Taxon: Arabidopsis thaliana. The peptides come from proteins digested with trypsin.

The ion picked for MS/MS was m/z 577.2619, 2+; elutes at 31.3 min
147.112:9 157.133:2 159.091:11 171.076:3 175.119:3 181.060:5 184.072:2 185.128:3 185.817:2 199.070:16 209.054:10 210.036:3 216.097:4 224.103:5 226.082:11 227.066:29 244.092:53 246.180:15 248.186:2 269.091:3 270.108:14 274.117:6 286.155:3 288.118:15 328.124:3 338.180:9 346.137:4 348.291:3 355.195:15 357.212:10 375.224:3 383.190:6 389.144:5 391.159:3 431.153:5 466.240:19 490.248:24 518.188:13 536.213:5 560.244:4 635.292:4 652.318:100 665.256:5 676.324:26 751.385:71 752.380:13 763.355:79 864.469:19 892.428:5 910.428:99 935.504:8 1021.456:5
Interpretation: DQFSWDEVK (confidence 0.99)
PTMs: none
Precursor error: +0.4 ppm
Intensity explained: 52%
Backbone bonds with an ion: 7 of 8
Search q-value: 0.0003
Protein match: (thale cress) hypothetical protein (At3g52220, A0A384L4L6)
Position in protein: 14-22
Protein's organism: Arabidopsis thaliana
Neutral mass: 1152.509 Da
Residues the ladder does not order: D1-Q2
Peak annotations: [(147.112, "y1"), (159.091, "immonium W"), (216.097, "a2"), (226.082, "b2-18"), (227.066, "b2-17"), (244.092, "b2"), (246.180, "y2"), (274.117, "int(SW)"), (357.212, "y3-18"), (375.224, "y3"), (389.144, "int(SWD)"), (391.159, "b3"), (431.153, "int(WDE)"), (490.248, "y4"), (518.188, "int(SWDE)"), (536.213, "int(FSWD)"), (676.324, "y5"), (763.355, "y6"), (910.428, "y7"), (1021.456, "y8-17")]
Another precursor seems to contribute: ESALVWQYR/2 at m/z 576.29, with y1 175.119, b3 288.118, y2 338.180, y3 466.240, y4 652.318, y5 751.385, y6 864.469, y7 935.504